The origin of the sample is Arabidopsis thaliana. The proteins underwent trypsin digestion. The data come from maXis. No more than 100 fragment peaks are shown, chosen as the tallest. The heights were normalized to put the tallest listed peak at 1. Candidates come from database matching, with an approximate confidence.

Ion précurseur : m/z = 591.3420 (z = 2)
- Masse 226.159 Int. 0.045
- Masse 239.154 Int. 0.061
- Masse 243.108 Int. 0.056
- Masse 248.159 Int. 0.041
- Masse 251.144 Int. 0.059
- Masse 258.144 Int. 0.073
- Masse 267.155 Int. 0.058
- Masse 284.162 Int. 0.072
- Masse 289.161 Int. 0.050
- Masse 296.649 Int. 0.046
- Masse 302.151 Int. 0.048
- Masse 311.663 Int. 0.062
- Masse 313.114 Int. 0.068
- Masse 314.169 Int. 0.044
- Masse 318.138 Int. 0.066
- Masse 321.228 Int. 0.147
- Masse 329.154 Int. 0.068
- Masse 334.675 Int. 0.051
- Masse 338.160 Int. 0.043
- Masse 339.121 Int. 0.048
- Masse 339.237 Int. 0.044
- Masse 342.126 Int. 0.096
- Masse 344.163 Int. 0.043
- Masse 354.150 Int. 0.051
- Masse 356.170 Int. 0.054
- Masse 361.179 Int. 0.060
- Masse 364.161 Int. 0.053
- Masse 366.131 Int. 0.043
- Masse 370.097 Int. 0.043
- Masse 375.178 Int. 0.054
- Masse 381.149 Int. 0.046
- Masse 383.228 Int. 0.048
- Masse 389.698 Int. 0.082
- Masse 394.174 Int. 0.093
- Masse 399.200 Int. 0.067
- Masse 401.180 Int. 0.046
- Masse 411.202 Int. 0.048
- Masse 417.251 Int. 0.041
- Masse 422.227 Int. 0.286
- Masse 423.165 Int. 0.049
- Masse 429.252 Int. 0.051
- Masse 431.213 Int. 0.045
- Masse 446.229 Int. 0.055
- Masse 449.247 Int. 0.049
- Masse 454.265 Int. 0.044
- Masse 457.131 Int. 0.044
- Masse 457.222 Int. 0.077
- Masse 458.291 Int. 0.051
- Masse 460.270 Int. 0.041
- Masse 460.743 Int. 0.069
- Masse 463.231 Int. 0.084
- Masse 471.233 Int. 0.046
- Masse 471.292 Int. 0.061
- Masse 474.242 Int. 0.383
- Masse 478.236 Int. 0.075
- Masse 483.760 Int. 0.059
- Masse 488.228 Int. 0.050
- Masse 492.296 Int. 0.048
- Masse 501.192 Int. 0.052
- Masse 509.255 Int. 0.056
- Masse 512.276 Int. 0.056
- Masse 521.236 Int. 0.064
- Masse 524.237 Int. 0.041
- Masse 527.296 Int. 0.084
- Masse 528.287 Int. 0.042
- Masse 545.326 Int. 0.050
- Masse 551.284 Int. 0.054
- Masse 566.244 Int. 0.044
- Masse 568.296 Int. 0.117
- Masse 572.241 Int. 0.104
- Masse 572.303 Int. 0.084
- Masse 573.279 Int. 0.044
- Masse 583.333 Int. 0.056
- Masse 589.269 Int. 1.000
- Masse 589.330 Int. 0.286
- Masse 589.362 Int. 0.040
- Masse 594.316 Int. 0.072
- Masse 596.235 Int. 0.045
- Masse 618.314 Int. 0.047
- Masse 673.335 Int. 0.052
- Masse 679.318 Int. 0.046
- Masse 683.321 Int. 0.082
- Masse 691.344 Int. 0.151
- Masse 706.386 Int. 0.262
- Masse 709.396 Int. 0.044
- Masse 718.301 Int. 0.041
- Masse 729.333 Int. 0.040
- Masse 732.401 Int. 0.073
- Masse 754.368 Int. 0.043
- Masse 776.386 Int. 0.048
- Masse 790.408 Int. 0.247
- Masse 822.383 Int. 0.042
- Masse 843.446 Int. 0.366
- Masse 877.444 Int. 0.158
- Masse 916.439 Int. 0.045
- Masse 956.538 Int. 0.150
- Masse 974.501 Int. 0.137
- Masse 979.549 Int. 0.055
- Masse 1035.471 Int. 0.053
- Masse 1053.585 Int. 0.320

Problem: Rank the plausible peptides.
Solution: KPLHDVLGFR - probable

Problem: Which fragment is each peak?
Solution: 226.159 is b2, 321.228 is b3-H2O, 339.237 is b3, 417.251 is internal VLGF, 422.227 is y7²⁺, 458.291 is b4-H2O, 463.231 is internal PLHD, 492.296 is y4, 527.296 is y9²⁺, 706.386 is y6, 843.446 is y7, 956.538 is y8, 1053.585 is y9

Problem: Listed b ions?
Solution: b2 and b3.

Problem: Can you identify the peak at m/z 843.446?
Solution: The peak at m/z 843.446 belongs to y7, i.e. the last 7 residues (HDVLGFR), charge 1+.